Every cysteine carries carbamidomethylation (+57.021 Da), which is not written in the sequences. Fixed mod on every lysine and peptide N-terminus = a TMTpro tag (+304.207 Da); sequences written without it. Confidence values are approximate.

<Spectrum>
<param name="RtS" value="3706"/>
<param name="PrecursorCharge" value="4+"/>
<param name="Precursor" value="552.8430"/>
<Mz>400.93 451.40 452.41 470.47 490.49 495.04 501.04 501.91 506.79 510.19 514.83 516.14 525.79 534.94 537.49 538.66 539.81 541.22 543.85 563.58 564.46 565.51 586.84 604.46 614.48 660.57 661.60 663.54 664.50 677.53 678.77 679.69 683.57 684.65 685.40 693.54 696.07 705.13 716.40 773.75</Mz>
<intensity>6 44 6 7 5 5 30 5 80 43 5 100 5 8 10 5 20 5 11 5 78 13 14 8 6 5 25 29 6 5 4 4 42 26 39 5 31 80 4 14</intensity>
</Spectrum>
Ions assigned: 516.14 is b8^3+ | 705.13 is b7^2+ | 564.46 is y2 | 451.40 is y1 | 696.07 is b7-H2O^2+ | 663.54 is y3 | 661.60 is b6^2+ | 773.75 is b8^2+ | 586.84 is b10^3+ | 565.51 is y2 isotope | 604.46 is b5^2+ | 664.50 is y3 isotope | 452.41 is y1 isotope
Candidate sequences:
  LKEDINSHVIK 99%
Modifications: only the fixed ones; Formula: C81[13C]21H173N19[15N]6O27; Bonds covered: 6 of 10; Species: Homo sapiens; Observed mass: 2207.343 Da; Order taken from the database: L1-I5

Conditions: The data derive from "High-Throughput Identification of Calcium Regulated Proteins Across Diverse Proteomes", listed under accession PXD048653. Species sampled: Homo sapiens. Sample details: strain: HEK293T; material: cell lysate, soluble fraction after heating; treatment: thermal gradient 42-62 °C (PISA); fraction: 2. The protease here was trypsin. Spectra from Orbitrap Eclipse, fragmentation method CID. Fragment tolerance: 0.5 m/z.